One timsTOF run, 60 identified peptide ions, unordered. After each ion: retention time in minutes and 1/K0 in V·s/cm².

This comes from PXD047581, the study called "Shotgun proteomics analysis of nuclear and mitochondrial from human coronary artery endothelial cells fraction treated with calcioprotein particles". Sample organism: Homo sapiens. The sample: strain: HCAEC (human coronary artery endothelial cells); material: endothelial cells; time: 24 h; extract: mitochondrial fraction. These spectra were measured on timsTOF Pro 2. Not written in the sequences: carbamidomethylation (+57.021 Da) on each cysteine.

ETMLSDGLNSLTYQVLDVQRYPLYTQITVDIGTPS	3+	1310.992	53.5	1.229
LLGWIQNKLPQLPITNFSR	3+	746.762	49.1	0.893
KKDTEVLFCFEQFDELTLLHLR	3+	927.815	50.0	1.088
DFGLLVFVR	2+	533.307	50.5	0.879
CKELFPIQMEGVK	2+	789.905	31.9	1.020
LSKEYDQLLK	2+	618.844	18.0	0.943
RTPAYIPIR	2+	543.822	16.6	0.868
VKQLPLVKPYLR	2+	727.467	22.0	1.011
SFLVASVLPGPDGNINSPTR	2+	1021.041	43.6	1.153
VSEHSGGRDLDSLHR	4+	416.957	8.1	0.731
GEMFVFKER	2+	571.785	20.7	0.902
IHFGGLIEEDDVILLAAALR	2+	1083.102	52.2	1.245
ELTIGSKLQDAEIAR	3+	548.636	26.1	0.816
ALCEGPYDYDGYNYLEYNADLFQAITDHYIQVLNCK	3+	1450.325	53.7	1.190
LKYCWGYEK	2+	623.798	16.8	0.917
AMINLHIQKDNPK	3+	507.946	15.6	0.766
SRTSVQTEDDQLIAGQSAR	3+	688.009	15.2	0.840
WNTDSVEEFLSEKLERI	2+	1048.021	48.8	1.186
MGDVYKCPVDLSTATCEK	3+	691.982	24.9	0.876
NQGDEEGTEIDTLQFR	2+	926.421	29.7	1.077
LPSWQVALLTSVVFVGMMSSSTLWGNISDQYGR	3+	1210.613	54.6	1.297
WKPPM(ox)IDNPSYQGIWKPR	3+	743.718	32.5	0.949
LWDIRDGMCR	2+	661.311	25.5	0.939
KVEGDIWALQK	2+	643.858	22.0	0.933
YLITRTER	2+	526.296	15.2	0.856
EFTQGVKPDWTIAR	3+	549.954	27.4	0.815
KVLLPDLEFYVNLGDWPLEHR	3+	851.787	51.2	1.047
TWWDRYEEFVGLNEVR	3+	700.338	46.1	0.920
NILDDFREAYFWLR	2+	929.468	52.2	1.136
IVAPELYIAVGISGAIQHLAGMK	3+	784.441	53.9	1.065
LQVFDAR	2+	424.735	18.5	0.778
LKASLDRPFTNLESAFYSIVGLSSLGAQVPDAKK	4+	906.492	51.5	1.101
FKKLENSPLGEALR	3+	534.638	20.0	0.803
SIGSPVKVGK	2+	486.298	10.8	0.845
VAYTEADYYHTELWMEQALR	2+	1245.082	44.0	1.322
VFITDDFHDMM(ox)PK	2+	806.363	32.0	1.062
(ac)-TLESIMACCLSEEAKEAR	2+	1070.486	46.7	1.283
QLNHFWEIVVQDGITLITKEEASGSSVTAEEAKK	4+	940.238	51.9	1.154
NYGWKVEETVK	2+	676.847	17.3	0.990
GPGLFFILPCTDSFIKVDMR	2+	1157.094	51.9	1.279
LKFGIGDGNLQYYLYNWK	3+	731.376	46.6	0.896
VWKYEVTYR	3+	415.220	18.4	0.755
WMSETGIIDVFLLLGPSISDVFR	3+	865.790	54.6	1.091
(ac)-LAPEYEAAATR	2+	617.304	28.1	0.916
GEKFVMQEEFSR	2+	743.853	20.9	0.983
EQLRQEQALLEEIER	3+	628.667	33.5	0.824
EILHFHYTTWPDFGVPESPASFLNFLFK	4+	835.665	53.6	0.920
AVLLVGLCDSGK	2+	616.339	32.4	0.912
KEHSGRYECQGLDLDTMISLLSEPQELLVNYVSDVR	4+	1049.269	53.5	0.970
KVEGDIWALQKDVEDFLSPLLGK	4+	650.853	53.1	0.893
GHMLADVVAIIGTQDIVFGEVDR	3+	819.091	51.5	0.942
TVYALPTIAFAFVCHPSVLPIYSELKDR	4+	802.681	52.0	1.078
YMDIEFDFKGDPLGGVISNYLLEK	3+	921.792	52.2	1.001
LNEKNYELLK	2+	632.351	16.3	0.966
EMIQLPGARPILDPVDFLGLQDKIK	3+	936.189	50.9	1.081
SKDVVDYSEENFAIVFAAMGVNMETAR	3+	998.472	52.0	1.172
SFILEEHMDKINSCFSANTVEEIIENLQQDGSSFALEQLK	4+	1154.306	53.1	1.101
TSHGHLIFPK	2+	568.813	10.7	0.910
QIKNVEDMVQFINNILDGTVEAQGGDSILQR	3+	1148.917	54.2	1.109
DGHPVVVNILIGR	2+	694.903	35.6	0.998